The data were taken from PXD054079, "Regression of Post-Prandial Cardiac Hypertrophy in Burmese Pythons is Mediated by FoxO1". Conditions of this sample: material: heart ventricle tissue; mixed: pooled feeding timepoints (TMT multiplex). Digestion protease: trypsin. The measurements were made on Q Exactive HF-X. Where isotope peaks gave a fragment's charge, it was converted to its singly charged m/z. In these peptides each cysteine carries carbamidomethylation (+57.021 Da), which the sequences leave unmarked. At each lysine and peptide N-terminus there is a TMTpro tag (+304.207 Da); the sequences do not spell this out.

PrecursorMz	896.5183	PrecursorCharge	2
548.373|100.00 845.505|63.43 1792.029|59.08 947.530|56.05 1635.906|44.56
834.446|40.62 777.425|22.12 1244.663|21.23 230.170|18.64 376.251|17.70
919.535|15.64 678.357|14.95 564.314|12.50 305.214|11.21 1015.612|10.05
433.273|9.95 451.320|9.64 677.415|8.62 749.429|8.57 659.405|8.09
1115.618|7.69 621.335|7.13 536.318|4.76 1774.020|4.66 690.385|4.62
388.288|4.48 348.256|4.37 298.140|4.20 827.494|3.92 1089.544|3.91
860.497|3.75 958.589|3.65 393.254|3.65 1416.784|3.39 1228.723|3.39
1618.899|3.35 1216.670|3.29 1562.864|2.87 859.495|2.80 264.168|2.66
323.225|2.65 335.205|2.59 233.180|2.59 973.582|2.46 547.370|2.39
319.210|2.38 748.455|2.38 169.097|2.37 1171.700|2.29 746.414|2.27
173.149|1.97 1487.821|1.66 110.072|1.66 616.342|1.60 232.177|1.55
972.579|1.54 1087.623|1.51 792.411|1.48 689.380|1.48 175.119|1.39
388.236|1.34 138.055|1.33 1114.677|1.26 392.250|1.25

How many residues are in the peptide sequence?
Its length is 13 residues.

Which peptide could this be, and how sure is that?
AGMGGVGLPAEPK, near certain, 99%

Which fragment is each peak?
m/z 169.097: int(PA)
m/z 298.140: int(PAE)
m/z 305.214: whole tag
m/z 348.256: a1
m/z 376.251: b1
m/z 433.273: b2
m/z 451.320: y1
m/z 536.318: a3
m/z 548.373: y2
m/z 564.314: b3
m/z 621.335: b4
m/z 659.405: y3-H2O
m/z 677.415: y3
m/z 678.357: b5
m/z 748.455: y4
m/z 749.429: a6
m/z 777.425: b6
m/z 827.494: y5-H2O
m/z 834.446: b7
m/z 845.505: y5
m/z 919.535: a8
m/z 947.530: b8
m/z 958.589: y6
m/z 1015.612: y7
m/z 1087.623: a10
m/z 1114.677: y8
m/z 1115.618: b10
m/z 1171.700: y9
m/z 1216.670: a11
m/z 1228.723: y10
m/z 1244.663: b11
m/z 1416.784: y12
m/z 1792.029: parent